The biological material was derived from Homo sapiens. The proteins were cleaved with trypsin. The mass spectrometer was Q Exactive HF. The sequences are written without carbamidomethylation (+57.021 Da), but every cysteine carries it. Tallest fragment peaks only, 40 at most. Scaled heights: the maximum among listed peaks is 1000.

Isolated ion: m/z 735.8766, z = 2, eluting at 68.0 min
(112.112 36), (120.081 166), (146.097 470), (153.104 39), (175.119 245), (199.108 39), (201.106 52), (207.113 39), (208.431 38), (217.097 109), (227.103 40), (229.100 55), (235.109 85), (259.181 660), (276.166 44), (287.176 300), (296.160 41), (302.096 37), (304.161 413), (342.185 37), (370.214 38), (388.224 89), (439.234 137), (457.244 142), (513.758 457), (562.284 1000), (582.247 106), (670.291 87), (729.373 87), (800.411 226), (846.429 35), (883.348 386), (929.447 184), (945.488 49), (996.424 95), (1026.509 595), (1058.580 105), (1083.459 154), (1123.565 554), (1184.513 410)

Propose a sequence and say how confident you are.
FSLPPEAFYMIR - near certain

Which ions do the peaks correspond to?
m/z 120.081: imm(F)
m/z 175.119: y1
m/z 199.108: int. PE-CO
m/z 207.113: a2
m/z 217.097: b2-H2O
m/z 227.103: int. PE
m/z 235.109: b2
m/z 513.758: y8^2
m/z 562.284: y9^2
m/z 729.373: y5
m/z 800.411: y6
m/z 929.447: y7
m/z 1026.509: y8
m/z 1123.565: y9

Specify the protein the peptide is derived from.
Inositol oxygenase (MIOX, Q9UGB7), residues 207 to 218.